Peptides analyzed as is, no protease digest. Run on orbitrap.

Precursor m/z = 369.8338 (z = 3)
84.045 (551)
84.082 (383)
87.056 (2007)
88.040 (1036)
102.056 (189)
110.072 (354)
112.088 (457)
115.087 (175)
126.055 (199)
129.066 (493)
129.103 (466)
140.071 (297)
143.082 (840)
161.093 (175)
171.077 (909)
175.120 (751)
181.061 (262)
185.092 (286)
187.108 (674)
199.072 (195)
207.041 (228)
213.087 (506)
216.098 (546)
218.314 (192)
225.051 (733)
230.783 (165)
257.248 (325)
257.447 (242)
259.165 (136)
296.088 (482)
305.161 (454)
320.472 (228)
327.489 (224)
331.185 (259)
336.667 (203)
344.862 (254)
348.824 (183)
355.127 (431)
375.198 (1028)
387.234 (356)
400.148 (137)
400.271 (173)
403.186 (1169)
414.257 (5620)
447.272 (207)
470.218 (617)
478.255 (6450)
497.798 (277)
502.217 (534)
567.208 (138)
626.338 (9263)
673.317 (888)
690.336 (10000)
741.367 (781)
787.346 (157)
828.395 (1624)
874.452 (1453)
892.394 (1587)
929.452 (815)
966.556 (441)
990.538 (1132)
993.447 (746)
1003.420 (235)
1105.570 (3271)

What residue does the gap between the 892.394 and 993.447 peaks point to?
The distance between the peaks is 101.053, which fits the residue mass of threonine (T), 101.048.

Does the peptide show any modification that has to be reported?
Yes: oxidation on M7.

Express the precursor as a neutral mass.
1106.480 Da; that is (m/z − 1.00728) times 3.

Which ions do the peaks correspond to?
m/z 175.12: y1 +R
m/z 478.26: y3 +M(+15.99)R
m/z 690.34: y5 +PD
m/z 403.19: y6(2+) +D
m/z 892.39: y7 +S
m/z 993.45: y8 +T
m/z 216.10: b2 +NT
m/z 414.26: y3-CH4SO
m/z 626.34: y5-CH4SO
m/z 673.32: y5-NH3
m/z 336.67: y5-H2O(2+)
m/z 741.37: y6-CH4SO
m/z 787.35: y6-H2O
m/z 828.40: y7-CH4SO
m/z 929.45: y8-CH4SO
m/z 199.07: b2-NH3
m/z 400.15: b4-H2O
m/z 87.06: a1
m/z 88.04: immonium D
m/z 112.09: immonium R-NH3

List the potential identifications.
  NTSDPDM(+15.99)RR | near certain